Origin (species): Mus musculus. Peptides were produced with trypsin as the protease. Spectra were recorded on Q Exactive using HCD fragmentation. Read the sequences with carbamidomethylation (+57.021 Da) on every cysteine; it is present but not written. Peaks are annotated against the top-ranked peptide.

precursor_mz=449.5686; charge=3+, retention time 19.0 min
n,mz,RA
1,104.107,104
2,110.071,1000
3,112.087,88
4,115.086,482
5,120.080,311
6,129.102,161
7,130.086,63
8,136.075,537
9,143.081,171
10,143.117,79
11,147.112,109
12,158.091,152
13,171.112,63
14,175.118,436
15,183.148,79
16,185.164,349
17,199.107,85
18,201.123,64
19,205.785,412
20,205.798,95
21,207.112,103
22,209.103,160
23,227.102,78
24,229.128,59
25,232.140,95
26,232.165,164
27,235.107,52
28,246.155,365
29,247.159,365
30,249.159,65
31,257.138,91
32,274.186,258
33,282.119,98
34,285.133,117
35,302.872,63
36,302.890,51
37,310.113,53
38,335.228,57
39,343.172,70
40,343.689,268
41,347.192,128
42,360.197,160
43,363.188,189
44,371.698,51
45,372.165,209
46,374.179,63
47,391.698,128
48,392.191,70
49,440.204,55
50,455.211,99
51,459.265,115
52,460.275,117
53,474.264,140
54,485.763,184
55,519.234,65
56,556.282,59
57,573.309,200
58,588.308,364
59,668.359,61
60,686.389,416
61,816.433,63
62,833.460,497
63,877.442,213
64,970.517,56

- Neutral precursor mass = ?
  1345.684 Da, from (m/z − 1.00728) × 3.

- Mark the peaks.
  175.118 -> y(1) +R | 232.140 -> y(2) +G | 360.197 -> y(3) +Q | 459.265 -> y(4) +V | 573.309 -> y(5) +N | 686.389 -> y(6) +L | 833.460 -> y(7) +F | 970.517 -> y(8) +H | 485.763 -> y(8)(2+) | 143.081 -> b(2) +AA | 158.091 -> y(1)-17 | 343.172 -> y(3)-17 | 556.282 -> y(5)-17 | 816.433 -> y(7)-17 | 115.086 -> a(2) | 207.112 -> int. AY-28 | 209.103 -> int. AH | 235.107 -> int. AY | 257.138 -> int. HF-28 | 285.133 -> int. HF | 372.165 -> int. YAH | 519.234 -> int. YAHF | 110.071 -> Imm-H | 112.087 -> Imm-R-17 | 120.080 -> Imm-F | 136.075 -> Imm-Y

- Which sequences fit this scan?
  1) AAYAHFLNVQGR (very strong, 99%)